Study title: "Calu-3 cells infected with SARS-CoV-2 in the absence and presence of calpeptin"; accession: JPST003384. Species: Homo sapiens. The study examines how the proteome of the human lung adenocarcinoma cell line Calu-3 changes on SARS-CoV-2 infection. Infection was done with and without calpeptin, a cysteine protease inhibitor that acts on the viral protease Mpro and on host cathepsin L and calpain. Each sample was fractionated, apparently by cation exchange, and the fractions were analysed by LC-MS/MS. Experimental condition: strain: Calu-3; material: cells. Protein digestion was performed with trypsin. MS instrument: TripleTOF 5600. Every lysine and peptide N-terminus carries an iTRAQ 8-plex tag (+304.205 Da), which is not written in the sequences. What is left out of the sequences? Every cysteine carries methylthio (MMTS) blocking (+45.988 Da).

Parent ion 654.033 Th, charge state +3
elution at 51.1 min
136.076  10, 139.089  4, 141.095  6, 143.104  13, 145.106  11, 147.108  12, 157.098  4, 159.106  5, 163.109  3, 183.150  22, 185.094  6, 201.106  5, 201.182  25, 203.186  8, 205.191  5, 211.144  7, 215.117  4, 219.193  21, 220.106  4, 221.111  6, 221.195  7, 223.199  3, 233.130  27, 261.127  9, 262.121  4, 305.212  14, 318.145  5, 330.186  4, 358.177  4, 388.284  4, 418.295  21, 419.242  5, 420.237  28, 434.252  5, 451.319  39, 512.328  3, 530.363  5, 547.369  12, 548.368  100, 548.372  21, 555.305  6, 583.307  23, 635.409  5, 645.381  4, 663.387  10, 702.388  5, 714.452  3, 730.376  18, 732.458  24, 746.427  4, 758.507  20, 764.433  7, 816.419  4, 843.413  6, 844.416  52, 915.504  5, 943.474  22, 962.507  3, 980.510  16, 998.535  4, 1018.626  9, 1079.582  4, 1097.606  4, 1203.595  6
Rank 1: IMNTFSVMPSPK (confidence 99%)
Molecular formula: C74[13C]14H146N20[15N]2O23S2
Calculated mass: 1959.0783 Da
Explained intensity: 22%
Bond coverage: 9 of 11
Observed mass: 1959.077 Da
Stretches of unproven order: M2-N3, F5-S6
Peak assignments: {"b1": 418.295, "y1": 451.319, "y2-H2O": 530.363, "y2": 548.372, "y3": 635.409, "b3-H2O": 645.381, "b3": 663.387, "y4-H2O": 714.452, "y4": 732.458, "b4-H2O": 746.427, "b4": 764.433, "b6-H2O": 980.510, "b6": 998.535, "b7-H2O": 1079.582, "b7": 1097.606}